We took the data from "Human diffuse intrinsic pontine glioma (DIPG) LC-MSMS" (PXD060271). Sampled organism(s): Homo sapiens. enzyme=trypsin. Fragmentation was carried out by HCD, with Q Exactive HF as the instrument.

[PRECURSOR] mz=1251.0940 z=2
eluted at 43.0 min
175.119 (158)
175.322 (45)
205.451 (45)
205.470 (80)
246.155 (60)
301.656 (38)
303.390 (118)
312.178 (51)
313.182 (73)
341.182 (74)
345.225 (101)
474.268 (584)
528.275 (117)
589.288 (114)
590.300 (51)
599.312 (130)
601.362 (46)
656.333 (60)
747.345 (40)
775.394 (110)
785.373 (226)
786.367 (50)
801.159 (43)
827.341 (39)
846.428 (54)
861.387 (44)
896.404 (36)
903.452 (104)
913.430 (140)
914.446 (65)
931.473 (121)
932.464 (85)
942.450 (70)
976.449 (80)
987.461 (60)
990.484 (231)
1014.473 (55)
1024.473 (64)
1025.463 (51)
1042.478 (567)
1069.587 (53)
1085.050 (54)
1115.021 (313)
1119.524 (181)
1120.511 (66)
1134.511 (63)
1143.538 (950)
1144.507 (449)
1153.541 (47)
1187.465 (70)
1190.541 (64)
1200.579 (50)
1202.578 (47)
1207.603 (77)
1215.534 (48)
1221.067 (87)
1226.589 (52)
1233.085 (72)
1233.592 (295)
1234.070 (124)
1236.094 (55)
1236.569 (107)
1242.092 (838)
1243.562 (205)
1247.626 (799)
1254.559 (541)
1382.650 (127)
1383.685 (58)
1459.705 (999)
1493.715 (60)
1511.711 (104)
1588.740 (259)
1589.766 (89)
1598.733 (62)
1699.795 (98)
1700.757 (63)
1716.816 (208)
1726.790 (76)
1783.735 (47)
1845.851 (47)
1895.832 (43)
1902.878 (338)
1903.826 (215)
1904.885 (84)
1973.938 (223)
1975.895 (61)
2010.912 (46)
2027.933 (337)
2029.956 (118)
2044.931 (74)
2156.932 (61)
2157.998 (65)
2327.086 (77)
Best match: SKGPSAAGEQEPDKESGASVDEVAR - 99%
Modified residues: none
Molecular formula: C101H165N31O43
Calculated mass: 2500.1678 Da
Intensity explained: 73%
Bonds covered: 20 of 24
Protein match: Methionine aminopeptidase 2 (METAP2, P50579)
Taxon: Homo sapiens
Measured neutral mass: 2500.173 Da
Residues whose order the peaks leave open: S1-K2, P4-S5, P12-D13, S19-V20
Fragment ions:
y1 175.119
y2 246.155
int. PDK 341.182
y3 345.225
y4 474.268
b6 528.275
y5 589.288
b7 599.312
b8 656.333
b15-H2O++ 747.345
y7 775.394
b9 785.373
y15-NH3++ 786.367
y8 846.428
b10-NH3 896.404
y9 903.452
b10 913.430
y19++ 987.461
y10 990.484
b21++ 1014.473
b11-H2O 1024.473
b11-NH3 1025.463
b11 1042.478
y22++ 1115.021
y11 1119.524
y23-H2O++ 1134.511
y23++ 1143.538
b13-H2O 1236.569
p-H2O++ 1242.092
y12 1247.626
b13 1254.559
b14 1382.650
y14 1459.705
b15-H2O 1493.715
b15 1511.711
y15 1588.740
b16 1598.733
y16-NH3 1699.795
y16 1716.816
b18 1726.790
y17 1845.851
b20-NH3 1895.832
y18 1902.878
y19 1973.938
b21-NH3 2010.912
b21 2027.933
y20 2044.931
b22 2156.932
b24 2327.086